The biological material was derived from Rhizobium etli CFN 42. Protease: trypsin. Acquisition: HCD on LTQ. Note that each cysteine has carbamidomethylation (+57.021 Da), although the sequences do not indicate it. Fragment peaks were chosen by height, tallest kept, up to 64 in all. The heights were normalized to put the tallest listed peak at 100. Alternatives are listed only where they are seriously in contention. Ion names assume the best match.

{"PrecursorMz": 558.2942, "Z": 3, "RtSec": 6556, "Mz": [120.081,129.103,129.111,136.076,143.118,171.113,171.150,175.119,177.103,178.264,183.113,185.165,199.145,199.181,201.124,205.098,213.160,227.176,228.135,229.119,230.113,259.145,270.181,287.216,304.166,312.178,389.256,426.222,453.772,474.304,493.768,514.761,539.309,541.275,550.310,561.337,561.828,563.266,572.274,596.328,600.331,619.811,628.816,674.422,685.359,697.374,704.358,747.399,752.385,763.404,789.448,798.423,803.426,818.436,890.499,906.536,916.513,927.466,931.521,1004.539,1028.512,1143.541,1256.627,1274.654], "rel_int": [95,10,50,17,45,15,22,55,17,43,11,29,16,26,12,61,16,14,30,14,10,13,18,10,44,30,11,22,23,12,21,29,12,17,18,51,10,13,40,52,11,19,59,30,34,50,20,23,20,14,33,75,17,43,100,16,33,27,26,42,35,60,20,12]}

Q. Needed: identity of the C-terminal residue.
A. Arginine [R].

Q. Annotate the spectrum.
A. 175.119 is y1 +R; 312.178 is y2 +H; 426.222 is y3 +N; 539.309 is y4 +L; 596.328 is y5 +G; 697.374 is y6 +T; 798.423 is y7 +T; 927.466 is y8 +E; 1028.512 is y9 +T; 514.761 is y9++; 1143.541 is y10 +D; 572.274 is y10++; 1256.627 is y11 +L; 628.816 is y11++; 685.359 is y12++ +I; 763.404 is y14++ +GV; 205.098 is b2 +FG; 304.166 is b3 +V; 563.266 is y10-H2O++; 619.811 is y11-H2O++; 177.103 is a2; 143.118 is GL-CO internal; 171.113 is GL internal; 185.165 is VI-CO internal; 199.181 is IL-CO internal; 201.124 is LD-CO internal; 213.160 is VI internal; 227.176 is IL internal; 228.135 is LN internal; 229.119 is LD internal; 270.181 is GVI internal; 120.081 is imm(F)

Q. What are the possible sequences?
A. FGVILDTETTGLNHR - 0.99

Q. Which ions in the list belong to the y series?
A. y1, y2, y3, y4, y5, y6, y7, y8, y9, y10, y11, y12 and y14.

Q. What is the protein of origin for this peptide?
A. Probable polymerase epsilon subunit protein (RHE_PE00402, Q2K144), residues 73 to 87.